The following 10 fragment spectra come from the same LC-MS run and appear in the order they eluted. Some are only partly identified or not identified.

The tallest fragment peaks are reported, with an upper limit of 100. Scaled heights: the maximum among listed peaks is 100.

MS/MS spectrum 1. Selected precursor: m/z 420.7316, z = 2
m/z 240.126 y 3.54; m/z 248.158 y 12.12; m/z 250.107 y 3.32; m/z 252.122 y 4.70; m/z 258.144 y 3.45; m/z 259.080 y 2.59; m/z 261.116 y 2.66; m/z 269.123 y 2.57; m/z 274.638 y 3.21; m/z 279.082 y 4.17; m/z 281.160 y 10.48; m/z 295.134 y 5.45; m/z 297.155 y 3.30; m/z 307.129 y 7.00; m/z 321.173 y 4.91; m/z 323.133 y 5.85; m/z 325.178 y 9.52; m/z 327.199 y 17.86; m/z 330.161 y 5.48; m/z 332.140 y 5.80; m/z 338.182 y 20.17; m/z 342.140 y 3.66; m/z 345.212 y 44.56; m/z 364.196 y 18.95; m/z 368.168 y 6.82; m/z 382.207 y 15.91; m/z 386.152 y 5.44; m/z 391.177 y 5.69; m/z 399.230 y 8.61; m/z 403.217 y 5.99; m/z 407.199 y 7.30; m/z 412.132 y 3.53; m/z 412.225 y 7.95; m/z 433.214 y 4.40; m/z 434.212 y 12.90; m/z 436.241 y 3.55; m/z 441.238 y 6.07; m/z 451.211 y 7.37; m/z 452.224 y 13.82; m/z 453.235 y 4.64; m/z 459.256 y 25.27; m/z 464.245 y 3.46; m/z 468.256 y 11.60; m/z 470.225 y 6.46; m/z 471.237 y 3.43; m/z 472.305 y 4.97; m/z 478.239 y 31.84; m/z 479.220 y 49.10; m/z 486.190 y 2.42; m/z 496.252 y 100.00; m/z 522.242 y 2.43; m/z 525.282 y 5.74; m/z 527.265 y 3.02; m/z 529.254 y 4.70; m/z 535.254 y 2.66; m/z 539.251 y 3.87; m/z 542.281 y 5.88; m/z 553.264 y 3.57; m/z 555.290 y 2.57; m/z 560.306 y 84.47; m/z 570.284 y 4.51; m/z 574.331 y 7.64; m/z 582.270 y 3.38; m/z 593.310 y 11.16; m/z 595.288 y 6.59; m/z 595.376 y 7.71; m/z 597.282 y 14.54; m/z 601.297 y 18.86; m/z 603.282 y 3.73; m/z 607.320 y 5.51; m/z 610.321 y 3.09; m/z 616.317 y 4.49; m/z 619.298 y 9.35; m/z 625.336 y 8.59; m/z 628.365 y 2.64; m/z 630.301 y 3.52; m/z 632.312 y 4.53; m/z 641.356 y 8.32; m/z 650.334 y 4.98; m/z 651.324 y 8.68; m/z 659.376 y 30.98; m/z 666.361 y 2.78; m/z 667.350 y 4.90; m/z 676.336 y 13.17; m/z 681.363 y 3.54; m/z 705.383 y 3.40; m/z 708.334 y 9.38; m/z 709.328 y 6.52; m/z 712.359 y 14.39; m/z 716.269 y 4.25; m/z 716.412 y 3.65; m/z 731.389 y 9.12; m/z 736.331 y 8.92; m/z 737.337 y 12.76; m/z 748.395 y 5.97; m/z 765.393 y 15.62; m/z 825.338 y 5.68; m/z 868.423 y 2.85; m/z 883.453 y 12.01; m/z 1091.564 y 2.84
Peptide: no confident match
Observed mass: 839.449 Da

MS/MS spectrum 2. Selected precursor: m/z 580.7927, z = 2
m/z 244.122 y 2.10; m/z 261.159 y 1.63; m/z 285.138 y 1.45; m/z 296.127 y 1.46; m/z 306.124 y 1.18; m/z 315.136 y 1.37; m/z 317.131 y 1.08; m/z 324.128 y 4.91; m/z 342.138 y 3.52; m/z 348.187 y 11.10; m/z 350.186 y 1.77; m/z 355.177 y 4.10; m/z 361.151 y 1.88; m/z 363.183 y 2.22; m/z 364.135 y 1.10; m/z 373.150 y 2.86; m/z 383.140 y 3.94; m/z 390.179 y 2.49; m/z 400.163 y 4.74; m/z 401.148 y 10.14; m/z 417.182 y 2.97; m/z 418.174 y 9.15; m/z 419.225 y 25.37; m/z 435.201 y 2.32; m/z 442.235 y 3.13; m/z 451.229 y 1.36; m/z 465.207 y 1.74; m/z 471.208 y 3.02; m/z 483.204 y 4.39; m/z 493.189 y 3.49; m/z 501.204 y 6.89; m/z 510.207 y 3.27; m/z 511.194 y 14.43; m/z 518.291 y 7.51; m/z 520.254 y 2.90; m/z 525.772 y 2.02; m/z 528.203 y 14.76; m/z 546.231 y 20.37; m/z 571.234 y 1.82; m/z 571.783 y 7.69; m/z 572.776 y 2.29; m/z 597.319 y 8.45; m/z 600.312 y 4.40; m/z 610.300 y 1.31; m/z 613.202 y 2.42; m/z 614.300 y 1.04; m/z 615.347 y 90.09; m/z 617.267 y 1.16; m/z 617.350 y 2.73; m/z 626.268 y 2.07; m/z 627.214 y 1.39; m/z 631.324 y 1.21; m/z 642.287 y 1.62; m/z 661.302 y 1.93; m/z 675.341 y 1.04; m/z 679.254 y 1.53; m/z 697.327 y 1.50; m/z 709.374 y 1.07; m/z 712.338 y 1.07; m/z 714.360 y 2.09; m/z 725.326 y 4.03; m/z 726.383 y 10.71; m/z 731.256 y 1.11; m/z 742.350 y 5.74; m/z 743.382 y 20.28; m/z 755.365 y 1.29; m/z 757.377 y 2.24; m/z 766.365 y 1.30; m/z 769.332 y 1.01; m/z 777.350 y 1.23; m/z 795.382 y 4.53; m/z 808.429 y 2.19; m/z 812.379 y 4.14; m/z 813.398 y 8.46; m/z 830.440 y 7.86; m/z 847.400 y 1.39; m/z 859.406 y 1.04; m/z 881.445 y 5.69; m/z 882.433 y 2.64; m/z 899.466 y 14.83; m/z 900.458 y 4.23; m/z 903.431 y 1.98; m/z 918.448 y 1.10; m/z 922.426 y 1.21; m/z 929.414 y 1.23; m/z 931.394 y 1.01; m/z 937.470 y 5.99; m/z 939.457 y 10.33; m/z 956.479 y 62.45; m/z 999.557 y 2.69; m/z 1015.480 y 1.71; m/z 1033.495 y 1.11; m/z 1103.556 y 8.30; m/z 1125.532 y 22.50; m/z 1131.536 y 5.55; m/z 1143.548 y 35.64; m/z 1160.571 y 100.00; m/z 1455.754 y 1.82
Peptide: GFGS(-h2o)SQPVASNK
Confidence: 0.90
PTMs: dehydration on S4
Cleavages seen: 10 of 11
Observed mass: 1159.571 Da
What each peak is: 1160.571 [precursor], 615.347 [y6], 956.479 [y10], 419.225 [y4], 546.231 [b6], 899.466 [y9], 348.187 [y3], 726.383 [y7-17], 939.457 [y10-17], 418.174 [b5], 813.398 [b9], 1103.556 [y11], 830.440 [y8], 571.783 [precursor-18(2+)], 518.291 [y5], 742.350 [b8], 881.445 [y9-18], 400.163 [b5-18], 795.382 [b9-18], 725.326 [b8-17], 882.433 [y9-17], 390.179 [a5], 714.360 [a8], 626.268 [b7-17], 361.151 [int(FGS(-h2o)S)], 261.159 [y2]

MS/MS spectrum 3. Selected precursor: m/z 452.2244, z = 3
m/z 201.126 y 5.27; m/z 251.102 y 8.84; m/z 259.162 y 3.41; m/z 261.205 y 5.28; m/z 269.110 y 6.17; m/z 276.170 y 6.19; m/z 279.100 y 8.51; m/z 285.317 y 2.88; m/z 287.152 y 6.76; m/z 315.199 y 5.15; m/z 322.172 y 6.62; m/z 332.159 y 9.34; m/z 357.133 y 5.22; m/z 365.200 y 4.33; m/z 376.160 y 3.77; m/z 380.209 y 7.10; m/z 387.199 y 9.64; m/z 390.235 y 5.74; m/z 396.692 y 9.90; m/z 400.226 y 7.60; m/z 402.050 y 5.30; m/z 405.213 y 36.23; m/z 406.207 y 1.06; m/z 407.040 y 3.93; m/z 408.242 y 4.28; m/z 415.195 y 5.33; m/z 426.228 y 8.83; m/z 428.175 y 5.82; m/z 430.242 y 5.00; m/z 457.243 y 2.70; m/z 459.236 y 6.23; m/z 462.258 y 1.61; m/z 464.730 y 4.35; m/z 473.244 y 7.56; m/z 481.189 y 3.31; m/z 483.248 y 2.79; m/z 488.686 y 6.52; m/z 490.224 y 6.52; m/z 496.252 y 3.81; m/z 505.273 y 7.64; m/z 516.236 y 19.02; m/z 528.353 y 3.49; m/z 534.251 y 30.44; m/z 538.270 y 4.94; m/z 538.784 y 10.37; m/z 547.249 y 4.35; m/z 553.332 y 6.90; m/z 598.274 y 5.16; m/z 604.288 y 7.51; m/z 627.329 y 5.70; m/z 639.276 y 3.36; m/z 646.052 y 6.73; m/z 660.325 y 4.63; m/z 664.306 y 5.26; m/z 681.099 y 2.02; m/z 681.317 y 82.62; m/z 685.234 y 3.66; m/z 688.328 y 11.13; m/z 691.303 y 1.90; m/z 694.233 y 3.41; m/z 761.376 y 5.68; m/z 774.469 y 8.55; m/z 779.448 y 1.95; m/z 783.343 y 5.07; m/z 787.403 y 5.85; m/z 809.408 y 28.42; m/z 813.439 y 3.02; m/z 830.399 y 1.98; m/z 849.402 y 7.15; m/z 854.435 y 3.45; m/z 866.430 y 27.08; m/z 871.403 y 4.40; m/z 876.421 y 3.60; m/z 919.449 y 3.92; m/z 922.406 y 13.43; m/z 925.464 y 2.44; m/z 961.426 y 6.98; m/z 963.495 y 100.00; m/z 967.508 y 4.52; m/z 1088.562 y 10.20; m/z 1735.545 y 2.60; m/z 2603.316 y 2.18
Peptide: YDIPGKFEETR
Confidence: 0.99
PTMs: none
Cleavages seen: 8 of 10
Observed mass: 1353.651 Da
What each peak is: 963.495 [y8], 681.317 [y5], 405.213 [y3], 534.251 [y4], 809.408 [y6], 866.430 [y7], 516.236 [y4-18], 688.328 [int(PGKFEE)], 538.784 [y9(2+)], 396.692 [y6-17(2+)], 387.199 [y3-18], 332.159 [y5-18(2+)], 251.102 [a2], 279.100 [b2], 473.244 [y8-18(2+)], 849.402 [y7-17], 276.170 [y2], 664.306 [y5-17], 430.242 [int(PGKF)]

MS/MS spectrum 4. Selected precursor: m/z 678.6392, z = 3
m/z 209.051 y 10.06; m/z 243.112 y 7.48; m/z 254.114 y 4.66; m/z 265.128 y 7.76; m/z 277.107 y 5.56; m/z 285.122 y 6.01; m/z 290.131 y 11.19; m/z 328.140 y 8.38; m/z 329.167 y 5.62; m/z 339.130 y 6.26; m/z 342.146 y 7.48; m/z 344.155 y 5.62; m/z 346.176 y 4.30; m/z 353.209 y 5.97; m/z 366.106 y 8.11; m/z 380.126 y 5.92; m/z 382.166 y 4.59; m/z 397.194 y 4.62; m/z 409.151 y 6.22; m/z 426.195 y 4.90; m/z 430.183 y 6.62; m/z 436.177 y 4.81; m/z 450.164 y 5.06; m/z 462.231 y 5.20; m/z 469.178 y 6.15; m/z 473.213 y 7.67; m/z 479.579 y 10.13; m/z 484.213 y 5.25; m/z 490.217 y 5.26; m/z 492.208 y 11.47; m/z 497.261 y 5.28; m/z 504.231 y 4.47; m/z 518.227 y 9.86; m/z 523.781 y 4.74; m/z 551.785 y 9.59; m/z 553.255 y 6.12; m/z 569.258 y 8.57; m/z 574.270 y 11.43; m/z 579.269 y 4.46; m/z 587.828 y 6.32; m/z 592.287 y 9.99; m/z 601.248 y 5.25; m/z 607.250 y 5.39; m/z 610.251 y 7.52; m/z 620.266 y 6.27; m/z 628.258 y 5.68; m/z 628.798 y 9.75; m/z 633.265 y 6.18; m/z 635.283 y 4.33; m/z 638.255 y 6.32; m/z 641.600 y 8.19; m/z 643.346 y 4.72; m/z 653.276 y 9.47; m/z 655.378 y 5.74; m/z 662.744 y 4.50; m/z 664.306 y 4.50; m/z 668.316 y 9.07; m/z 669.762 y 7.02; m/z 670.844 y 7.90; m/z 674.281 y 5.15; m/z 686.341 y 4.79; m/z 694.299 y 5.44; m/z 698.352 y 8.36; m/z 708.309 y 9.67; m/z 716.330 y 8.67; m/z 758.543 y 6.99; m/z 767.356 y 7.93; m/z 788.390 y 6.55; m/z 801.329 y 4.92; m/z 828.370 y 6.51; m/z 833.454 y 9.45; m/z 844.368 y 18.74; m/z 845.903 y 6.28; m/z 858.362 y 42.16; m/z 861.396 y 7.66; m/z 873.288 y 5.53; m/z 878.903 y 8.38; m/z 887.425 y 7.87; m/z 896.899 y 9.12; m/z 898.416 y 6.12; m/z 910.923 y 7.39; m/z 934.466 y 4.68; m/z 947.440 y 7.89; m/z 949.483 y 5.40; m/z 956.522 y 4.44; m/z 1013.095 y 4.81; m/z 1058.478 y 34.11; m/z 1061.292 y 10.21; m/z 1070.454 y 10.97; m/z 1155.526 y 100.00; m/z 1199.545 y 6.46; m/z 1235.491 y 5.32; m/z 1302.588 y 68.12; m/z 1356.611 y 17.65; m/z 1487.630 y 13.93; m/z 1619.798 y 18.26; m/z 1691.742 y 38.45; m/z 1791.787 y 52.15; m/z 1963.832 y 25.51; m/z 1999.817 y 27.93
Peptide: NQTASTEFPTVGGHDAMDR
Confidence: 0.99
PTMs: none
Cleavages seen: 9 of 18
Observed mass: 2032.896 Da
What each peak is: 1155.526 [y11], 1302.588 [y12], 1791.787 [y17], 858.362 [y8], 1058.478 [y10], 716.330 [y13(2+)], 569.258 [y11-18(2+)], 243.112 [b2], 344.155 [b3], 607.250 [y5], 484.213 [b5-18], 801.329 [y7], 346.176 [int(FPT)]

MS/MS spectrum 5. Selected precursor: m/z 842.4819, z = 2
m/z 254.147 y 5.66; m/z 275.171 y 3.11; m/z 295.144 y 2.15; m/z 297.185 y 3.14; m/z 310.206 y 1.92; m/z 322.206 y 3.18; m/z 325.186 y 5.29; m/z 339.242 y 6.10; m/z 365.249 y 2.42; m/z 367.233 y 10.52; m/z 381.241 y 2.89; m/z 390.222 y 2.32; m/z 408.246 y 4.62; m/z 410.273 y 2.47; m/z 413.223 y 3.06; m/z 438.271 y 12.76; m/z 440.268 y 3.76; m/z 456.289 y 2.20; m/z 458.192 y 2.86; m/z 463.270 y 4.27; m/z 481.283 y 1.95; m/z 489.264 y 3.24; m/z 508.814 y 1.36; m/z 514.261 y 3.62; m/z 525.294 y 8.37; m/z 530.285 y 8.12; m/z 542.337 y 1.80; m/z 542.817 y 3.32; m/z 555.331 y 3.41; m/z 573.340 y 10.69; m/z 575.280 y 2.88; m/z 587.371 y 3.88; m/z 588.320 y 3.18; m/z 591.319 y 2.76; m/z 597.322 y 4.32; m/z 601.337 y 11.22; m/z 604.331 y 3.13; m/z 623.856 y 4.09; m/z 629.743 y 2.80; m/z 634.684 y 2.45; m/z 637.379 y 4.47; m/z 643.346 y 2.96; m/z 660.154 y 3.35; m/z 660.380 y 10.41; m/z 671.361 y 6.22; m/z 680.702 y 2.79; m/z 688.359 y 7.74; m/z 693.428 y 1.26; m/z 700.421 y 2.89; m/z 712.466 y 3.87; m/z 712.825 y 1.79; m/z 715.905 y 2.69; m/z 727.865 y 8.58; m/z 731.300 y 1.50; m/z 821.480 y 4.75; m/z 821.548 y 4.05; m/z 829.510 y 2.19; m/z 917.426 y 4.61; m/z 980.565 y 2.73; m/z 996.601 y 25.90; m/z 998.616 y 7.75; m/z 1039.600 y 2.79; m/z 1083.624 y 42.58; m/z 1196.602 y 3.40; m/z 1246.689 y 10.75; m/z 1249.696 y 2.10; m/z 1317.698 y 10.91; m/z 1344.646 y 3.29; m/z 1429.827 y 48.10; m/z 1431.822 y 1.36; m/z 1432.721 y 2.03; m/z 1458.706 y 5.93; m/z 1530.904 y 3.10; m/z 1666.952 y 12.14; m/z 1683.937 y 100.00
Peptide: GPVIAYSPAIQNK(cam)LR
Confidence: 0.35
Observed mass: 1682.949 Da
What each peak is: 1083.624 [y9], 996.601 [y8], 438.271 [b5], 601.337 [b6], 1246.689 [y10], 573.340 [a6], 367.233 [b4], 688.359 [b7], 254.147 [b3], 623.856 [y10(2+)], 587.371 [y4], 715.905 [y12(2+)], 410.273 [a5], 456.289 [y3-17]

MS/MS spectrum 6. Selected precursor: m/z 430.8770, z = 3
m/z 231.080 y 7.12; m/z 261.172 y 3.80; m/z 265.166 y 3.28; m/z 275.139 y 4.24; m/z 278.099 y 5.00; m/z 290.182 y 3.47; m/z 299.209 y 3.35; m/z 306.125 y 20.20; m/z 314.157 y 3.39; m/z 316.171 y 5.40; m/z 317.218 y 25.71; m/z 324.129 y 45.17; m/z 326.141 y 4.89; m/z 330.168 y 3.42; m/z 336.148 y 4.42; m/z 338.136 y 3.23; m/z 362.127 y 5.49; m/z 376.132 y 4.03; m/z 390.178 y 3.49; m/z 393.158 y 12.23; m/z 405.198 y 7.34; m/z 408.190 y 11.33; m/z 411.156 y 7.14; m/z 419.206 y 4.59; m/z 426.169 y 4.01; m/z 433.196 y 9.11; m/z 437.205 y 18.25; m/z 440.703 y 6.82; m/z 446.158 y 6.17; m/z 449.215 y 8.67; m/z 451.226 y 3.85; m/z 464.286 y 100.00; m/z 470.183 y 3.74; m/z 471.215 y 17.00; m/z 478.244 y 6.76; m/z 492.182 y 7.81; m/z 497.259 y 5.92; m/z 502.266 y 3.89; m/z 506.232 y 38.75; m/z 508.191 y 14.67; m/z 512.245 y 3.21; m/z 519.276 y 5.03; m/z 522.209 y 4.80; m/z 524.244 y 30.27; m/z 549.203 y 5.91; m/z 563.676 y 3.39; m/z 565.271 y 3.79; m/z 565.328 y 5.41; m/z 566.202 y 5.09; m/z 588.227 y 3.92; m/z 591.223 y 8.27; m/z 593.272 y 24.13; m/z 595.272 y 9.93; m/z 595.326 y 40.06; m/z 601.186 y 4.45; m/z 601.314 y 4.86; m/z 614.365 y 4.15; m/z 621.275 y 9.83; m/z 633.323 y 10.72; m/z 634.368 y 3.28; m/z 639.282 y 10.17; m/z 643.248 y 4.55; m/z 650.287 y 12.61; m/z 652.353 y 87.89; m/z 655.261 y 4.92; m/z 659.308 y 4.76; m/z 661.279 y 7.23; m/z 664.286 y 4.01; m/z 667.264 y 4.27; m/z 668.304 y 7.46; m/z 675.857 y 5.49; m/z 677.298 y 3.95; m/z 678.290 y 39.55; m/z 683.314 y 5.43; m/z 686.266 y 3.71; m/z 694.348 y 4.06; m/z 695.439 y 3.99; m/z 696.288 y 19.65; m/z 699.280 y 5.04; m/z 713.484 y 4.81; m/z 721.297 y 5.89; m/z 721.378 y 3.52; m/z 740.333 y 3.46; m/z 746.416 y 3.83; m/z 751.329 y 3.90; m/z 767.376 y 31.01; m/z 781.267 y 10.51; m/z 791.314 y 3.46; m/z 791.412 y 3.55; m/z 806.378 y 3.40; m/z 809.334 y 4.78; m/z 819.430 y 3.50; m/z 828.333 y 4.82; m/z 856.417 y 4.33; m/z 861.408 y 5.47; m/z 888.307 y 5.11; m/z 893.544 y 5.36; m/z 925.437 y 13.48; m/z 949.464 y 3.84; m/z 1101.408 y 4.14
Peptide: GHELSN(deam)GMFGIK
Confidence: 0.99
PTMs: deamidation on N6
Cleavages seen: 6 of 11
Observed mass: 1289.609 Da
What each peak is: 464.286 [y4], 652.353 [y6], 324.129 [b3], 595.326 [y5], 678.290 [b7-18], 506.232 [b5-18], 767.376 [y7], 524.244 [b5], 317.218 [y3], 696.288 [b7], 393.158 [int(GMFG)], 639.282 [b6], 809.334 [b8-18], 419.206 [b4-18], 330.168 [int(ELS)], 299.209 [y3-18]

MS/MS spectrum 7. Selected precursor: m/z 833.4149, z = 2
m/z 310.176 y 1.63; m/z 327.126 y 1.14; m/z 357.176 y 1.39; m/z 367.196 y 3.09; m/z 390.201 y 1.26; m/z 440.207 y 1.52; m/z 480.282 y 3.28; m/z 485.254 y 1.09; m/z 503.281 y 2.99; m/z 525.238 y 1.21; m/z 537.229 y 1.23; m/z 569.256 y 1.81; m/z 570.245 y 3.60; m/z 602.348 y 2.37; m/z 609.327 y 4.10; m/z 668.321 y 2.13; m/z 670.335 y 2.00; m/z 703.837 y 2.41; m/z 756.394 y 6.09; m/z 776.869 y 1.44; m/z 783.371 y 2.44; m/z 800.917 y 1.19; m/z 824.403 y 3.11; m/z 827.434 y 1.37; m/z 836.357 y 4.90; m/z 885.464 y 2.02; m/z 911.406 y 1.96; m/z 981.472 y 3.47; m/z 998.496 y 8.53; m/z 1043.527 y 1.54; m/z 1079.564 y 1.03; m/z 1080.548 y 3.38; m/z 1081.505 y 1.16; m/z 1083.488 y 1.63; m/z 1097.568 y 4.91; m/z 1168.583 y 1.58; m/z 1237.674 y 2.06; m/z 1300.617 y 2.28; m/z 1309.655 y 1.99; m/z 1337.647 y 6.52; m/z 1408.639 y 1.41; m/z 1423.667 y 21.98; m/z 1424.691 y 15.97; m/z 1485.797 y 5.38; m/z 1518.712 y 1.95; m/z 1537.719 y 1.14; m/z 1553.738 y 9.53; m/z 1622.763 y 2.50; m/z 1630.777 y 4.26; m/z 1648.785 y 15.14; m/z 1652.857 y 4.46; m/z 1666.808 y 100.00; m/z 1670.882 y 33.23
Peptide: LENT(-h2o)EVNQFELGYK
Confidence: 0.65
Not ruled out: LENTE(-h2o)VNQFELGYK (prob. 0.25)
The site of the modification is ambiguous.
Observed mass: 1664.815 Da
What each peak is, taking the likeliest candidate: 1423.667 [y12], 998.496 [y8], 756.394 [y6], 1097.568 [y9], 609.327 [y5], 981.472 [y8-17], 1080.548 [y9-17], 480.282 [y4], 824.403 [precursor-18(2+)], 367.196 [y3], 703.837 [y12-17(2+)], 668.321 [b6], 1309.655 [y11], 569.256 [b5], 310.176 [y2], 440.207 [b4], 776.869 [y13(2+)], 357.176 [b3], 390.201 [int(FEL)], 1079.564 [y9-18]

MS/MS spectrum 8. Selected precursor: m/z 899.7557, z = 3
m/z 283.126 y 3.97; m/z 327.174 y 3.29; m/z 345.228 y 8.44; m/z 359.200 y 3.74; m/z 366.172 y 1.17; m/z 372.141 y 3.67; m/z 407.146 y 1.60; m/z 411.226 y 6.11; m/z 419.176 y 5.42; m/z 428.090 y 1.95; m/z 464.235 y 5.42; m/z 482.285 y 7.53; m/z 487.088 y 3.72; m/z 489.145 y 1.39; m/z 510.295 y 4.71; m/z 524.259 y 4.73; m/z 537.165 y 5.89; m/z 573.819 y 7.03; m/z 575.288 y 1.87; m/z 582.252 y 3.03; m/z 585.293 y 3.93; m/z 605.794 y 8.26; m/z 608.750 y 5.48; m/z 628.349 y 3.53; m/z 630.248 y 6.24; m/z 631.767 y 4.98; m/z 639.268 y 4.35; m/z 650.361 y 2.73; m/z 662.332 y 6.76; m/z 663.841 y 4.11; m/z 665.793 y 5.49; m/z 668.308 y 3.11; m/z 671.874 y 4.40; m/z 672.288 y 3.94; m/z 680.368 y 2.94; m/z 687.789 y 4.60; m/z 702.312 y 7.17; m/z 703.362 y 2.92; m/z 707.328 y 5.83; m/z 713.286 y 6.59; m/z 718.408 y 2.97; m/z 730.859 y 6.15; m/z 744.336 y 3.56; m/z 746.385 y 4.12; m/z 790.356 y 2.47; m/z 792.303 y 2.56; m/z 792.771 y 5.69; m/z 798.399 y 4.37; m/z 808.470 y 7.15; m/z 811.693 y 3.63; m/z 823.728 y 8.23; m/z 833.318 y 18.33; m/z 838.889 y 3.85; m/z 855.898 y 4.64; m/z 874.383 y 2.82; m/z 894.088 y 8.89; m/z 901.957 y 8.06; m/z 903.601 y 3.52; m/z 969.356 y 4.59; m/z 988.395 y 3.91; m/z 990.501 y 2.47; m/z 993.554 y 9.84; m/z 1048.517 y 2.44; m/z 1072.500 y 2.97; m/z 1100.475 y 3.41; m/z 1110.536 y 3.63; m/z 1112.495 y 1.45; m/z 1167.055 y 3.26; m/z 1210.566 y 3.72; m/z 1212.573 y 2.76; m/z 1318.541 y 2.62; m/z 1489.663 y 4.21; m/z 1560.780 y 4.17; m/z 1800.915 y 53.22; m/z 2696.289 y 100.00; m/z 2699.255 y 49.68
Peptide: LDHSEGSFDSADLIYGGDTQK(cam)WAK
Confidence: 0.30
Observed mass: 2696.245 Da
What each peak is: 894.088 [precursor-17(3+)], 605.794 [y10(2+)], 662.332 [y11(2+)], 524.259 [y9(2+)], 687.789 [b13(2+)], 639.268 [b6], 988.395 [b9], 359.200 [y5(2+)], 1210.566 [y10], 744.336 [b14(2+)], 582.252 [b5], 990.501 [y8], 366.172 [b3]

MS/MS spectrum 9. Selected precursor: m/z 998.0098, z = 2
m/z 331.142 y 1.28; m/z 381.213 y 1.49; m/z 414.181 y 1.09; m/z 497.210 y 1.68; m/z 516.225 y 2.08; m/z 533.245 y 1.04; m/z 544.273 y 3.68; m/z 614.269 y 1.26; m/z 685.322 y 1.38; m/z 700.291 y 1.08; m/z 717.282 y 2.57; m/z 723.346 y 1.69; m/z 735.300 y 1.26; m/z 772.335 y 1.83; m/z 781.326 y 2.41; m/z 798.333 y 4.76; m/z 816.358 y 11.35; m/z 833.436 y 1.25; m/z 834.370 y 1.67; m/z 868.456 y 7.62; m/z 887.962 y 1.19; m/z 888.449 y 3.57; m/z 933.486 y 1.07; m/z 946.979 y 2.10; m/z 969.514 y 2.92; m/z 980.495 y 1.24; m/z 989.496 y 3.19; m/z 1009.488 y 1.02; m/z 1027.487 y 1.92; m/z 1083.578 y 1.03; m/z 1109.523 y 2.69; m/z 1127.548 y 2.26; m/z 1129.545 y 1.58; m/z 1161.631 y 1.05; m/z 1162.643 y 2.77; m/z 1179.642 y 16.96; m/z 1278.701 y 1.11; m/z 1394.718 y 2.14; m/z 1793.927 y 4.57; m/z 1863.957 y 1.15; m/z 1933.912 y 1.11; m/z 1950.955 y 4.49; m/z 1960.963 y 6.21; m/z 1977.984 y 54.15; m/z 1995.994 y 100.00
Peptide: MAQT(-h2o)TSDVPITPAGVYSFK
Confidence: 0.25
Not ruled out: MAQTTS(-h2o)DVPITPAGVYSFK (prob. 0.20); MAQTTSD(-h2o)VPITPAGVYSFK (prob. 0.20); MAQTT(-h2o)SDVPITPAGVYSFK (prob. 0.20)
The site of the modification is ambiguous.
Observed mass: 1994.005 Da
What each peak is, taking the likeliest candidate: 1179.642 [y11], 816.358 [b8], 868.456 [y8], 798.333 [b8-18], 544.273 [y4], 888.449 [y17-17(2+)], 989.496 [precursor-17(2+)], 969.514 [y9], 1109.523 [b11-18], 717.282 [b7], 1127.548 [b11], 497.210 [b5-18], 381.213 [y3], 331.142 [b3], 887.962 [y17-18(2+)], 1863.957 [y18], 1278.701 [y12], 414.181 [b4], 1161.631 [y11-18]

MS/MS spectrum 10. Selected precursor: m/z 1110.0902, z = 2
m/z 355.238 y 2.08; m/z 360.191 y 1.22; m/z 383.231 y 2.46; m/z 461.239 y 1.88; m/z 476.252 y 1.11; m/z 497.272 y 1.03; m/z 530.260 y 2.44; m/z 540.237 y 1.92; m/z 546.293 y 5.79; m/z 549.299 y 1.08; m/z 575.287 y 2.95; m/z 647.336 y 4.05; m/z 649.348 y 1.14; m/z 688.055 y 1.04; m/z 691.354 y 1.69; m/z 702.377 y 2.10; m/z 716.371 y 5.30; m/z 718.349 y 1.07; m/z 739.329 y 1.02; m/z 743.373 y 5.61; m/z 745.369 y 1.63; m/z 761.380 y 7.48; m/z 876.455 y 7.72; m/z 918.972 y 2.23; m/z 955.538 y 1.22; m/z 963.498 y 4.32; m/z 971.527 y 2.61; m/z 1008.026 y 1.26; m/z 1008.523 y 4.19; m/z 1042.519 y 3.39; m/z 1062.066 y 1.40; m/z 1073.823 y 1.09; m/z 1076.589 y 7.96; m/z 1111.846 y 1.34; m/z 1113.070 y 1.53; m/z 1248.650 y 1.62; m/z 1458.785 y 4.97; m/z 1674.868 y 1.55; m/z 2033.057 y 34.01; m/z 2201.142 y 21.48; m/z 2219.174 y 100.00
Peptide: VSPVYTNPIATISSSWLDIR
Confidence: 0.90
PTMs: none
Cleavages seen: 9 of 19
Observed mass: 2218.166 Da
What each peak is: 2219.174 [precursor], 2033.057 [y18], 1076.589 [y9], 876.455 [y7], 761.380 [b7], 546.293 [b5], 743.373 [b7-18], 1458.785 [y13], 963.498 [y8], 1008.523 [y18-17(2+)], 647.336 [b6], 971.527 [b9], 383.231 [b4], 918.972 [y16(2+)], 461.239 [int(PVYT)], 1248.650 [y11], 1008.026 [y18-18(2+)], 360.191 [int(PVY)]

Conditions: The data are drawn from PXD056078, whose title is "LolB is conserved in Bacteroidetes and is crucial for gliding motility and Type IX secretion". This one is from Flavobacterium johnsoniae. Digested with trypsin. Spectra were acquired on timsTOF Pro.